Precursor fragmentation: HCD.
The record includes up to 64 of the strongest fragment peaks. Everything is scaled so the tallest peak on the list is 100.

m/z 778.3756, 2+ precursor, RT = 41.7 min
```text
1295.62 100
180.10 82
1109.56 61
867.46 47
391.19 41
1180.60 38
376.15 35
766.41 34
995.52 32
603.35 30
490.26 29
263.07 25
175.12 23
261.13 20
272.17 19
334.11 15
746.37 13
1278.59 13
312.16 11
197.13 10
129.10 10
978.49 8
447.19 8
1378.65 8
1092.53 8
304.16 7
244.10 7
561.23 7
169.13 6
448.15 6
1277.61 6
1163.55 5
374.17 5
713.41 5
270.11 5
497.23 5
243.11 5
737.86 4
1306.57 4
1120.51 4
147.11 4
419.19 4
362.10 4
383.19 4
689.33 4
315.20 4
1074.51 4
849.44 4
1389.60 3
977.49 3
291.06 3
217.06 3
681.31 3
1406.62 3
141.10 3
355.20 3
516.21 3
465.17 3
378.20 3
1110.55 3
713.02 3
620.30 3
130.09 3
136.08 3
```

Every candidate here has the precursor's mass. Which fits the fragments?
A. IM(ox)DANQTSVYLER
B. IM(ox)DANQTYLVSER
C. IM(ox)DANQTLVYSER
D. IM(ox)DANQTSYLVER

IM(ox)DANQTYLVSER, labeled B. Ion matches (b and y): 12 for A, 15 for B, 13 for C and 12 for D.

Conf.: 0.99
Marked peaks: 1295.62 y11, 1109.56 y9, 867.46 y7, 391.19 y3, 1180.60 y10, 376.15 b3, 766.41 y6, 995.52 y8, 603.35 y5, 490.26 y4, 263.07 int(M(ox)D), 175.12 y1, 261.13 b2, 334.11 int(M(ox)DA), 746.37 parent-64(2+), 1278.59 y11-17, 312.16 b3-64, 197.13 b2-64, 978.49 y8-17, 447.19 b4, 1378.65 y12-64, 1092.53 y9-17, 304.16 y2, 561.23 b5, 448.15 int(M(ox)DAN), 1277.61 y11-18, 374.17 y3-17, 497.23 b5-64, 243.11 int(NQ), 419.19 a4, 383.19 b4-64, 849.44 y7-18, 378.20 int(TYL), 136.08 immonium Y